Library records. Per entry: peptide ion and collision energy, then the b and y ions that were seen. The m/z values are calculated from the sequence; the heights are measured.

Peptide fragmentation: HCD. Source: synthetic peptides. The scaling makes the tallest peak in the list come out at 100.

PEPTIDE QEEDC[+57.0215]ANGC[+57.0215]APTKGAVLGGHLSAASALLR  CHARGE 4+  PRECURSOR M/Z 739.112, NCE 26
m=175.119 i=11 = y1; m=258.108 i=21 = b2;
m=387.151 i=7 = b3; m=401.287 i=4 = y3;
m=502.178 i=20 = b4; m=519.806 i=8 = y10^2+;
m=559.356 i=9 = y5; m=576.828 i=9 = y12^2+;
m=607.023 i=34 = y19^3+; m=630.393 i=13 = y6;
m=630.702 i=15 = y20^3+; m=633.370 i=8 = y13^2+;
m=682.904 i=7 = y14^2+; m=684.046 i=8 = y21^3+;
m=684.967 i=9 = b20^3+; m=701.430 i=11 = y7;
m=703.053 i=74 = y22^3+; m=722.662 i=9 = b21^3+;
m=741.067 i=100 = y23^3+; m=746.933 i=18 = y16^2+;
m=764.746 i=91 = y24^3+; m=788.462 i=52 = y8;
m=818.090 i=48 = y25^3+; m=856.432 i=54 = y26^3+;
m=899.446 i=43 = y27^3+; m=901.547 i=14 = y9;
m=942.461 i=14 = y28^3+

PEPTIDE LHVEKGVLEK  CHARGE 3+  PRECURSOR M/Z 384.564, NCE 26
m=147.113 i=39 = y1; m=240.134 i=20 = b4^2+;
m=244.658 i=4 = y4^2+; m=251.150 i=100 = b2;
m=273.168 i=2 = y5^2+; m=276.155 i=23 = y2;
m=304.182 i=2 = b5^2+; m=332.692 i=4 = b6^2+;
m=337.216 i=13 = y6^2+; m=350.219 i=31 = b3;
m=382.227 i=12 = b7^2+; m=389.239 i=60 = y3;
m=401.737 i=10 = y7^2+; m=438.769 i=5 = b8^2+;
m=451.271 i=89 = y8^2+; m=479.261 i=18 = b4;
m=488.308 i=12 = y4; m=503.290 i=4 = b9^2+;
m=519.801 i=97 = y9^2+; m=545.329 i=56 = y5;
m=607.356 i=4 = b5; m=664.378 i=5 = b6;
m=673.424 i=27 = y6; m=763.446 i=7 = b7;
m=802.467 i=21 = y7; m=876.530 i=1 = b8;
m=901.535 i=5 = y8

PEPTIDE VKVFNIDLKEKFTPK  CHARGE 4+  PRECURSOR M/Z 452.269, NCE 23
m=147.113 i=2 = y1; m=228.171 i=13 = b2;
m=237.657 i=1 = b4^2+; m=244.166 i=7 = y2;
m=246.644 i=3 = y4^2+; m=294.679 i=7 = b5^2+;
m=310.692 i=1 = y5^2+; m=327.239 i=3 = b3;
m=330.871 i=22 = y8^3+; m=345.213 i=3 = y3;
m=351.221 i=4 = b6^2+; m=369.213 i=6 = y9^3+;
m=375.213 i=2 = y6^2+; m=406.908 i=12 = y10^3+;
m=408.734 i=4 = b7^2+; m=438.931 i=1 = b11^3+;
m=439.261 i=11 = y7^2+; m=444.922 i=5 = y11^3+;
m=474.307 i=2 = b4; m=487.954 i=1 = b12^3+;
m=492.282 i=3 = y4; m=493.945 i=11 = y12^3+;
m=495.803 i=36 = y8^2+; m=521.636 i=6 = b13^3+;
m=526.968 i=59 = y13^3+; m=553.316 i=100 = y9^2+;
m=569.666 i=51 = y14^3+; m=588.350 i=16 = b5;
m=593.845 i=1 = b10^2+; m=609.858 i=22 = y10^2+;
m=620.377 i=1 = y5; m=657.893 i=3 = b11^2+;
m=666.880 i=18 = y11^2+; m=701.434 i=1 = b6;
m=731.427 i=1 = b12^2+; m=740.414 i=9 = y12^2+;
m=749.419 i=2 = y6; m=781.951 i=1 = b13^2+;
m=789.948 i=1 = y13^2+; m=816.461 i=4 = b7;
m=877.514 i=1 = y7

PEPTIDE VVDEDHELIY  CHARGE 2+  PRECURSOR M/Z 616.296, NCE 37
m=182.081 i=61 = y1; m=199.144 i=24 = b2;
m=295.165 i=11 = y2; m=314.171 i=4 = b3;
m=348.153 i=1 = b6^2+; m=412.675 i=4 = b7^2+;
m=558.241 i=5 = b5; m=674.351 i=2 = y5;
m=695.299 i=33 = b6; m=824.342 i=100 = b7;
m=937.426 i=42 = b8; m=1033.447 i=4 = y8;
m=1050.510 i=3 = b9; m=1132.516 i=2 = y9

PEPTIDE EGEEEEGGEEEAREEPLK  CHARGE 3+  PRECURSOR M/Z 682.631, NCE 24
m=147.113 i=2 = y1; m=187.071 i=4 = b2;
m=316.114 i=6 = b3; m=357.250 i=4 = y3;
m=421.740 i=2 = y7^2+; m=445.157 i=2 = b4;
m=486.261 i=4 = y8^2+; m=550.783 i=8 = y9^2+;
m=574.199 i=2 = b5; m=615.304 i=5 = y10^2+;
m=643.815 i=15 = y11^2+; m=672.326 i=100 = y12^2+;
m=736.847 i=85 = y13^2+; m=801.368 i=55 = y14^2+;
m=865.889 i=30 = y15^2+; m=930.411 i=8 = y16^2+;
m=958.921 i=4 = y17^2+

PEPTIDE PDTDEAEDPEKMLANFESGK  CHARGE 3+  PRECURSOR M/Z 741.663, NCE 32
m=147.113 i=39 = y1; m=204.134 i=36 = y2;
m=213.087 i=76 = b2; m=291.166 i=46 = y3;
m=314.135 i=19 = b3; m=420.209 i=10 = y4;
m=429.162 i=33 = b4; m=558.204 i=26 = b5;
m=562.792 i=22 = y10^2+; m=567.277 i=13 = y5;
m=627.313 i=8 = y11^2+; m=629.241 i=9 = b6;
m=675.840 i=100 = y12^2+; m=681.320 i=34 = y6;
m=733.353 i=33 = y13^2+; m=752.357 i=75 = y7;
m=758.284 i=25 = b7; m=833.393 i=38 = y15^2+;
m=865.441 i=70 = y8; m=873.311 i=57 = b8;
m=897.914 i=12 = y16^2+; m=996.482 i=63 = y9;
m=1005.952 i=38 = y18^2+; m=1063.465 i=35 = y19^2+;
m=1350.672 i=12 = y12

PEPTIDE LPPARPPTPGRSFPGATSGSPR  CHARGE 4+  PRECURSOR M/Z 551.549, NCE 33
m=175.119 i=1 = y1; m=211.144 i=4 = b2;
m=252.132 i=1 = y5^2+; m=272.172 i=1 = y2;
m=302.656 i=1 = y6^2+; m=359.204 i=1 = y3;
m=415.212 i=1 = y9^2+; m=416.225 i=1 = y4;
m=503.257 i=2 = y5; m=556.953 i=1 = y17^3+;
m=604.305 i=1 = y6; m=608.987 i=1 = y18^3+;
m=632.666 i=2 = y19^3+; m=644.674 i=1 = b20^3+;
m=665.017 i=100 = y20^3+; m=675.342 i=1 = y7;
m=687.350 i=2 = y14^2+; m=697.368 i=11 = y21^3+;
m=732.363 i=1 = y8; m=786.400 i=1 = y16^2+;
m=829.416 i=1 = y9; m=834.926 i=4 = y17^2+

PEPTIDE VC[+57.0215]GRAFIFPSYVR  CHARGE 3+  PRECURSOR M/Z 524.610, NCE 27
m=175.119 i=3 = y1; m=260.106 i=2 = b2;
m=311.171 i=45 = y5^2+; m=346.171 i=3 = b6^2+;
m=384.706 i=13 = y6^2+; m=402.713 i=6 = b7^2+;
m=437.251 i=2 = y3; m=476.247 i=2 = b8^2+;
m=524.283 i=35 = y4; m=621.336 i=100 = y5;
m=656.862 i=16 = y11^2+; m=691.334 i=19 = b6;
m=736.877 i=36 = y12^2+; m=768.404 i=14 = y6;
m=804.419 i=48 = b7; m=951.487 i=21 = b8

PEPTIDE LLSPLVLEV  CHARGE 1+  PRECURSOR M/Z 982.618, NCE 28
m=227.175 i=5 = b2; m=247.129 i=6 = y2;
m=314.207 i=9 = b3; m=360.213 i=4 = y3;
m=411.260 i=17 = b4; m=459.281 i=5 = y4;
m=524.344 i=39 = b5; m=623.413 i=100 = b6;
m=669.418 i=72 = y6; m=736.497 i=32 = b7;
m=756.450 i=17 = y7; m=865.539 i=21 = b8